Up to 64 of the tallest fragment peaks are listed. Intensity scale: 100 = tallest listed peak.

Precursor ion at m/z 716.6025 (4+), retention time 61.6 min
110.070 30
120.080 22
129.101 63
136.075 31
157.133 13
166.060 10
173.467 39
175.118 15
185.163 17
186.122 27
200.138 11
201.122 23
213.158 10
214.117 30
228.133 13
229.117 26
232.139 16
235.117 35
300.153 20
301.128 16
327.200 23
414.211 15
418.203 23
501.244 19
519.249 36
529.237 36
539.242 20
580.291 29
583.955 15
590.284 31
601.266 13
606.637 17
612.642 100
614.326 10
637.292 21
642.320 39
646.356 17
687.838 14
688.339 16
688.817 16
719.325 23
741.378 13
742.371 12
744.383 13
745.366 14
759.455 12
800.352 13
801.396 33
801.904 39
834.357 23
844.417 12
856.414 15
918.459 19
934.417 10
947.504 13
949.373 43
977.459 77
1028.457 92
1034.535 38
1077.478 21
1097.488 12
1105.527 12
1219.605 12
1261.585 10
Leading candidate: VEYHIVDGDPHNLLAIKDDEATGEGR, probability 0.99
Chemical formula: C123H191N35O44
Theoretical neutral mass: 2862.3784 Da
Mass error: +0.9 ppm
Intensity explained: 63%
Bonds covered: 20 of 25
Precursor neutral mass: 2862.381 Da
Residues whose order the peaks leave open: V1-E2, Y3-H4, G8-D9, A15-I16, G23-E24
Marked peaks: 110.07 [imm(H)]; 136.08 [imm(Y)]; 175.12 [y1]; 185.16 [int(IV-CO)]; 200.14 [int(NL-CO)]; 201.12 [a2]; 213.16 [int(IV)]; 228.13 [int(NL)]; 229.12 [b2]; 232.14 [y2]; 235.12 [int(PH)]; 301.13 [int(YH)]; 414.21 [int(YHI)]; 418.20 [y4]; 501.24 [y5-H2O]; 519.25 [y5]; 529.24 [b4]; 539.24 [y10++]; 580.29 [y16+++]; 590.28 [y6]; 612.64 [y17+++]; 614.33 [a5]; 642.32 [b5]; 687.84 [y13++]; 688.34 [y13++ isotope]; 688.82 [b12++]; 719.33 [y7]; 741.38 [b6]; 744.38 [y14++]; 801.40 [y15++]; 801.90 [b14++]; 834.36 [y8]; 856.41 [b7]; 918.46 [y17++]; 949.37 [y9]; 1028.46 [b9]; 1077.48 [y10]; 1261.59 [y12]

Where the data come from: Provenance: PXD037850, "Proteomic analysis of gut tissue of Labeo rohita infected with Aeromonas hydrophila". The sample was taken from Labeo rohita. Recorded for this sample: material: intestine tissue; treatment: vehicle (PBS injection); time: 48 hours post infection. The sample was digested using trypsin. MS/MS on Orbitrap Fusion, fragmentation by HCD.